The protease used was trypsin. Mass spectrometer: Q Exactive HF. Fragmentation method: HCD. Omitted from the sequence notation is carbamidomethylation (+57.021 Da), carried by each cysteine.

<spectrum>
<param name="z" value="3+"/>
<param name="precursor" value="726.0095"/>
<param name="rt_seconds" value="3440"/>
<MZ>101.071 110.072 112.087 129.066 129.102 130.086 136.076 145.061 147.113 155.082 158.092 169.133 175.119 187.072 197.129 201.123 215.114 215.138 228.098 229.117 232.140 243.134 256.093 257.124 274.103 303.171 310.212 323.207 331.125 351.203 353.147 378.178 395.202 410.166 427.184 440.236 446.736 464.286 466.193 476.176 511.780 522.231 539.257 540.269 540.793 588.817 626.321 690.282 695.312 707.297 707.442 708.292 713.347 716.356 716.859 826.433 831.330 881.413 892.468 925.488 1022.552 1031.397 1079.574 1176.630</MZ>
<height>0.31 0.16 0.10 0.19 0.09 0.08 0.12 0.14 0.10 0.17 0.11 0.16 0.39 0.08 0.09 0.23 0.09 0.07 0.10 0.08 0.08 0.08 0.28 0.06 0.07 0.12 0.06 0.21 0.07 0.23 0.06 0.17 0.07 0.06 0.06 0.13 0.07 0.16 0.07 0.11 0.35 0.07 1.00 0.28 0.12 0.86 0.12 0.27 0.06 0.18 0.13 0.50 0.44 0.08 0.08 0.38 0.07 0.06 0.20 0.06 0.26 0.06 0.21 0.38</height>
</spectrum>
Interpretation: ADIDYNTSEAHTTYGVIGVK with a sodium ion in place of a proton (+21.982 Da); the site is not settled - unlikely
Precursor neutral mass: 2175.007 Da
Peaks accounted for: {"110.072": "immonium H", "129.102": "y_1-18", "130.086": "y_1-17", "136.076": "immonium Y", "147.113": "y_1", "187.072": "b_2", "831.330": "b_15(2+)", "881.413": "y_16(2+)", "1031.397": "b_9"}